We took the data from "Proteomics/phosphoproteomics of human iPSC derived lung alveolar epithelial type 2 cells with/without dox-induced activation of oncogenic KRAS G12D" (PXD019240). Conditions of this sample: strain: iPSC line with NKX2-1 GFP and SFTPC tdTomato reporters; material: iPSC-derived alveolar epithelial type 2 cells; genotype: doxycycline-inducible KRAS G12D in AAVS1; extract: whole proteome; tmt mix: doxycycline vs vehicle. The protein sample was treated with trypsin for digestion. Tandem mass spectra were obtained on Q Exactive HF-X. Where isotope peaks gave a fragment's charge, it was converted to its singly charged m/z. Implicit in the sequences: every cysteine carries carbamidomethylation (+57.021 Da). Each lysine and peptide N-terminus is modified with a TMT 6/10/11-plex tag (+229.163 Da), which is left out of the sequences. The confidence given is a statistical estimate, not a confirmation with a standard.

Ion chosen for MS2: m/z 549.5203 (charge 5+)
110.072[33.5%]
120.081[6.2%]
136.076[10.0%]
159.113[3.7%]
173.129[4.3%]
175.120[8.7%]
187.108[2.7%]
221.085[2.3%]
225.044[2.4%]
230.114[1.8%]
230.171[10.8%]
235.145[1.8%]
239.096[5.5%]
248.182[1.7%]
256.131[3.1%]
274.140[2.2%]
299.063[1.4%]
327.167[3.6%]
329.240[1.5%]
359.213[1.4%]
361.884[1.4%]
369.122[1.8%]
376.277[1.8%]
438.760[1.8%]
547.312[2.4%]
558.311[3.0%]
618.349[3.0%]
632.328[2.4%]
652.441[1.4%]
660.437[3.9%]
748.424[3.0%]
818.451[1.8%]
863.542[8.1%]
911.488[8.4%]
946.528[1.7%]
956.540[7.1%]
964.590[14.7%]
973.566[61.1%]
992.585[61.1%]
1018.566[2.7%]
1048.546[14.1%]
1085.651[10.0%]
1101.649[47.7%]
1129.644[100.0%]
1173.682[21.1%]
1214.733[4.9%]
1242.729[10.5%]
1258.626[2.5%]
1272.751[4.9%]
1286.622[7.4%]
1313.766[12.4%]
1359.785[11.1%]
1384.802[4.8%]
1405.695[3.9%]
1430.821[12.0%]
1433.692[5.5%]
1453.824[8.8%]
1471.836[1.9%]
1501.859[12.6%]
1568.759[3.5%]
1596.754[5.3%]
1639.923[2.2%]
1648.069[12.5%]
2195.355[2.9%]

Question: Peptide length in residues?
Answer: The peptide is 18 residues long.

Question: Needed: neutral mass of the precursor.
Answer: A neutral mass of 2742.565 Da follows from (m/z − 1.00728) × 5.

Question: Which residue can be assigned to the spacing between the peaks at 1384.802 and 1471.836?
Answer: The two peaks differ by 87.034; this matches serine (S), residue mass 87.032.

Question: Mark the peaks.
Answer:
- y1, 175.12
- y3, 660.44
- y5++, 438.76
- y6, 973.57
- y8, 1173.68
- y9, 1272.75
- y10, 1359.79
- y11, 1430.82
- y12, 1501.86
- b1, 359.21
- b3, 863.54
- b4, 992.59
- b5, 1129.64
- b6, 1242.73
- b7, 1313.77
- b8, 1384.80
- b9, 1471.84
- y6-NH3, 956.54
- b9-H2O, 1453.82
- b11-H2O, 1639.92
- a4, 964.59
- a5, 1101.65
- a6, 1214.73
- int. SV-CO, 159.11
- int. SV, 187.11
- int. AAS, 230.11
- int. SVS-H2O, 256.13
- int. SVS, 274.14
- immonium H, 110.07
- immonium F, 120.08
- whole tag, 230.17

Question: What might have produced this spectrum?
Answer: EFKEHIAASVSIPSEKQR - confident

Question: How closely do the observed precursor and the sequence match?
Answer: The error is +0.5 ppm relative to the theoretical m/z of 549.5200.